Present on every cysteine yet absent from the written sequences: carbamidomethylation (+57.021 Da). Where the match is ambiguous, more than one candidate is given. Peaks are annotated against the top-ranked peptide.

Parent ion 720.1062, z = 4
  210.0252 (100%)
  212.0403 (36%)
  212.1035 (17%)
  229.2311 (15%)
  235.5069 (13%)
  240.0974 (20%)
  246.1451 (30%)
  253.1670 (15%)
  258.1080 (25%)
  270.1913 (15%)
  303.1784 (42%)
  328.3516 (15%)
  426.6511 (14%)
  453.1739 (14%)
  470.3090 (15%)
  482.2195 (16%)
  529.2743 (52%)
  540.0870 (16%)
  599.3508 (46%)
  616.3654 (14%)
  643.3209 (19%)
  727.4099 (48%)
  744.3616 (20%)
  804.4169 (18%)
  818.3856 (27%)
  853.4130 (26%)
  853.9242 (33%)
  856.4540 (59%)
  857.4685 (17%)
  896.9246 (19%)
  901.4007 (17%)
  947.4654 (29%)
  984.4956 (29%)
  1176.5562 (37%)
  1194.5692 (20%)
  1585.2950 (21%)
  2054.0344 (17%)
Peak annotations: {"303.18": "y2+", "529.27": "y4+", "643.32": "y5+", "744.36": "y6+", "853.41": "y15++", "896.92": "y16++", "947.47": "y17++", "270.19": "b2+", "470.31": "b4+", "599.35": "b5+", "727.41": "b6+", "856.45": "b7+", "984.50": "b8+", "253.17": "b2-NH3+", "212.10": "int NP", "240.10": "int EQ-H2O", "258.11": "int EQ"}
Candidate: LRLSEQEQTSASVDRFASQTNPEQR
ID confidence: 0.99
Modified residues: none | Theoretical neutral mass: 2876.4013 Da | Cleavages seen: 12 of 24 | Species: Leishmania tarentolae | Observed mass: 2876.396 Da

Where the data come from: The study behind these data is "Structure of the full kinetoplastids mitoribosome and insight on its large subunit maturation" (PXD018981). The study covers Leishmania tarentolae and Trypanosoma cruzi cruzi. Cryo-EM study of mitoribosomes purified from the kinetoplastid parasites Leishmania tarentolae and Trypanosoma cruzi. Proteomics of the purified mitoribosome samples identifies their protein composition. The two species are analysed separately, without a treatment comparison. Proteolysis: trypsin. The measurements were made on Q Exactive.